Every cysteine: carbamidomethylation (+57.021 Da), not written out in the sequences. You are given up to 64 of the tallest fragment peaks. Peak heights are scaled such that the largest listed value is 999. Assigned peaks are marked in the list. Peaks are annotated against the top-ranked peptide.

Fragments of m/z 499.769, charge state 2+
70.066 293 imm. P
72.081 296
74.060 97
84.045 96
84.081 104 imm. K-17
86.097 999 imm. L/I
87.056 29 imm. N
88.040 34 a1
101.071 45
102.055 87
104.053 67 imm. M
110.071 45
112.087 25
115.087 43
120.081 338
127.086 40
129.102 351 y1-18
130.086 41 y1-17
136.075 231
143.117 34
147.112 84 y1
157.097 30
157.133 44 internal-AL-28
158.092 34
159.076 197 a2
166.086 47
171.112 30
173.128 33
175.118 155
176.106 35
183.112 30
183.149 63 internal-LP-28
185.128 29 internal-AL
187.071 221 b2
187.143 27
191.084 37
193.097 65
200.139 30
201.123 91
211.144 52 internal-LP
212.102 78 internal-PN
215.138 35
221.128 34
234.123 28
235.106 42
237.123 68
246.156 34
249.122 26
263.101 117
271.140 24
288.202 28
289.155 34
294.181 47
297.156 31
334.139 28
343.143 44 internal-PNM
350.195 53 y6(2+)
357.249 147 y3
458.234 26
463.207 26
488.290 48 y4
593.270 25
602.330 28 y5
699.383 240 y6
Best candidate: DALPNMPIK
Estimated probability: 99%

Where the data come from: Recorded for this sample: organism: cyanobacterial consortium (Candidatus Phormidium alkaliphilum with heterotrophic bacteria); material: cell pellet; treatment: 13C-bicarbonate (2% 13C); setting: stirred photobioreactor, 16:8 h light:dark. Enzymatic digestion was performed using trypsin. The peptide ions were fragmented by HCD; the mass spectrometer was Q Exactive.